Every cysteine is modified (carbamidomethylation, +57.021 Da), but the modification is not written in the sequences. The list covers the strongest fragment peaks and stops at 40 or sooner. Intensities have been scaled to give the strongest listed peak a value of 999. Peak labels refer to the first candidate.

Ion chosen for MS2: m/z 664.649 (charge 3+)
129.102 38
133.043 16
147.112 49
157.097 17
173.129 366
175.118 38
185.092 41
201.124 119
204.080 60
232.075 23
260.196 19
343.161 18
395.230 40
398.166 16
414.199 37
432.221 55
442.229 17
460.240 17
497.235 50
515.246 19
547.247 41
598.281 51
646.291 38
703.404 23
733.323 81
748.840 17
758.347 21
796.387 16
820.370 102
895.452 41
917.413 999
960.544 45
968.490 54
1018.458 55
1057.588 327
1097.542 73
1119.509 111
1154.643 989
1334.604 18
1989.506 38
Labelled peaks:
- 157.097: int PS-CO
- 173.129: a2
- 175.118: y1
- 185.092: int PS
- 201.124: b2
- 414.199: int PTSQ
- 432.221: y3
- 442.229: b5-H2O
- 460.240: b5
- 515.246: int PTSQT
- 547.247: y4
- 733.323: y5
- 758.347: y13-NH3(2+)
- 820.370: y6
- 917.413: y7
- 1018.458: y8
- 1119.509: y9
- 1334.604: y11
Possible identities:
1. TVSATPTSQTTPSWDQER (99%)
Modifications: none
Chemical formula: C83H130N24O33
Share of listed intensity explained: 51%
Precursor neutral mass: 1990.925 Da
Order taken from the database: T1-V2, S3-T5, P6-T7, S8-Q9, Q16-E17

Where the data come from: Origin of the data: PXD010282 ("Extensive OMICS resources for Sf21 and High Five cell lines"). The study covers Spodoptera frugiperda and Trichoplusia ni. Sample details: strain: High Five; material: cells; extract: tryptic peptides, high pH reversed-phase prefractionated; method: MaxQuant Andromeda peak list, HCD FTMS. Enzyme used for proteolysis: trypsin. The peak lists were processed by MaxQuant, which moves fragments of known charge to their 1+ m/z.